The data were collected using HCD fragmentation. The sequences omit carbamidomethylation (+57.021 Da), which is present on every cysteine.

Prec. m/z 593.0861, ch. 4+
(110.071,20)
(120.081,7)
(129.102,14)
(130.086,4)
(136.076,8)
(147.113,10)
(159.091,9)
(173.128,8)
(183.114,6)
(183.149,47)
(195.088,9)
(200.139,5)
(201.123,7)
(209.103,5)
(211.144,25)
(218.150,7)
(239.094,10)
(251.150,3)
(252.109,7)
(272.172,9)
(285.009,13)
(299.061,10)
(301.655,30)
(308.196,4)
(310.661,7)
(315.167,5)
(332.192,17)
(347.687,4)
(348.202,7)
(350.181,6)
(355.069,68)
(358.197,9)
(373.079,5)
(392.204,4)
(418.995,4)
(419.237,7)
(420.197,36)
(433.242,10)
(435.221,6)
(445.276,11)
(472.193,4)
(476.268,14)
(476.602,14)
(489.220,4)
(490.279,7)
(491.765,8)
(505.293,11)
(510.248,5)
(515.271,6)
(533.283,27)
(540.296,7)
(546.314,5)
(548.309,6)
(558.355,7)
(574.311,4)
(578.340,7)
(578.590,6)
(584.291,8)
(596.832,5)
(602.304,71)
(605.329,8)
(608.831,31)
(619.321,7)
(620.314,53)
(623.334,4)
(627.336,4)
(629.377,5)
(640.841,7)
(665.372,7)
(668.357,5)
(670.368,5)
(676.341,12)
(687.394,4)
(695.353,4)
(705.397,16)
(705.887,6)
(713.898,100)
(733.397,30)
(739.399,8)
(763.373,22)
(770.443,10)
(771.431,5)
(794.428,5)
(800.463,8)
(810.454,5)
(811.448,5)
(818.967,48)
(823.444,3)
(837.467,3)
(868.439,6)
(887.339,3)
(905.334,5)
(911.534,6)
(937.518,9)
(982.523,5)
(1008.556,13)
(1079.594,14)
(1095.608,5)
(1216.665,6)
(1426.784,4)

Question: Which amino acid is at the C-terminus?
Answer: Lysine [K].

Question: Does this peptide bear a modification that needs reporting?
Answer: No, there is none to report.

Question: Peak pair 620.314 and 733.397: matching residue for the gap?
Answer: Subtraction gives 113.083, which matches the residue mass of leucine or isoleucine (L/I) (113.084).

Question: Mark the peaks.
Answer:
147.113,y1 +K
218.150,y2 +A
332.192,y3 +N
445.276,y4 +L
558.355,y5 +L
800.463,y7 +NQ
937.518,y8 +H
1008.556,y9 +A
1079.594,y10 +A
540.296,y10 2+
608.831,y11 2+ +H
665.372,y12 2+ +L
1426.784,y13 +P
713.898,y13 2+
476.268,y13 3+
770.443,y14 2+ +L
818.967,y15 2+ +P
546.314,y15 3+
195.088,b2 +HG
252.109,b3 +G
420.197,b5 +PA
533.283,b6 +L
620.314,b7 +S
310.661,b7 2+
733.397,b8 +L
129.102,y1-H2O
130.086,y1-NH3
200.139,y2-H2O
201.123,y2-NH3
315.167,y3-NH3
810.454,y15-NH3 2+
515.271,b6-H2O
602.304,b7-H2O
301.655,b7-H2O 2+
358.197,b8-H2O 2+
392.204,a5
183.149,internal-LP-CO
209.103,internal-HA
211.144,internal-LP
251.150,internal-LH
308.196,internal-PLP
348.202,internal-PLH
419.237,internal-PLHA
490.279,internal-PLHAA
627.336,internal-PLHAAH
629.377,internal-PLPLHA
110.071,immonium H
476.602,y13 3+ iso1

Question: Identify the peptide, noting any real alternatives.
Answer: HGGPALSLPLPLHAAHNQLLNAK
Estimated probability: 99%
Other contenders: none